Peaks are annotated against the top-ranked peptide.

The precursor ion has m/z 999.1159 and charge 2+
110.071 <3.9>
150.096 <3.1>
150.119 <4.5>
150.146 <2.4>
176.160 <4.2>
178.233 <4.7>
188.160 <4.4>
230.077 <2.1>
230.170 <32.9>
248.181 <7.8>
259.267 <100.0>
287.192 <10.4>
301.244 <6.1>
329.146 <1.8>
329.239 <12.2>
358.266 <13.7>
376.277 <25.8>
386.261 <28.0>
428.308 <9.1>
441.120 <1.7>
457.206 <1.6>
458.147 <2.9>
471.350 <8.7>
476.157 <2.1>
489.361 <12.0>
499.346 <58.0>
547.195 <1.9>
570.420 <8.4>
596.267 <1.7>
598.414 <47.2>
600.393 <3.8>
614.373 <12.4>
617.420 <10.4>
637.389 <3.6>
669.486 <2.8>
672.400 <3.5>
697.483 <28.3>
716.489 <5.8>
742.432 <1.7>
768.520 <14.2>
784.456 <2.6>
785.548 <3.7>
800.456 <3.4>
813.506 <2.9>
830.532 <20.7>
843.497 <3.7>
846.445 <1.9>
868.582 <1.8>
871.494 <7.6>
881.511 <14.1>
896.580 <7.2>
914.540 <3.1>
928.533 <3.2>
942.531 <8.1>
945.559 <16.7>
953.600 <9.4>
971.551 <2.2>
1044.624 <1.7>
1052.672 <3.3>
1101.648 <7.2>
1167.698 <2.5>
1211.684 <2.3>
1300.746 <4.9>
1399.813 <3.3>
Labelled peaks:
376.277: y1+
489.361: y2+
617.420: y3+
716.489: y4+
830.532: y5+
945.559: y6+
1044.624: y7+
1101.648: y8+
1300.746: y10+
1399.813: y11+
287.192: b1+
386.261: b2+
499.346: b3+
598.414: b4+
697.483: b5+
768.520: b6+
896.580: b7+
953.600: b8+
1052.672: b9+
1167.698: b10+
600.393: y3-NH3+
813.506: y5-NH3+
928.533: y6-NH3+
358.266: a2+
471.350: a3+
570.420: a4+
669.486: a5+
868.582: a7+
230.077: int. DN
329.146: int. VDN
457.206: int. DNVQ
230.170: tag ion
Shortlist:
1. (tmt)-GVLVVAQGVDNVQIK(tmt)	almost certain, 99%
Modified residues: a TMT 6/10/11-plex tag on the N-terminus and a TMT 6/10/11-plex tag on K15
Calculated mass: 1996.2087 Da
Matched intensity: 62%
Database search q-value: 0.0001
Precursor neutral mass: 1996.217 Da

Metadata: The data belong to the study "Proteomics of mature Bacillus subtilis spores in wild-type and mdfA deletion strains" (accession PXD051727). Species sampled: Bacillus subtilis PY79. Conditions of this sample: strain: PY79; material: mature spores; extract: high pH reversed-phase peptide fraction; fraction: 6. Digestion protease: trypsin. Instrument of acquisition: Orbitrap Fusion.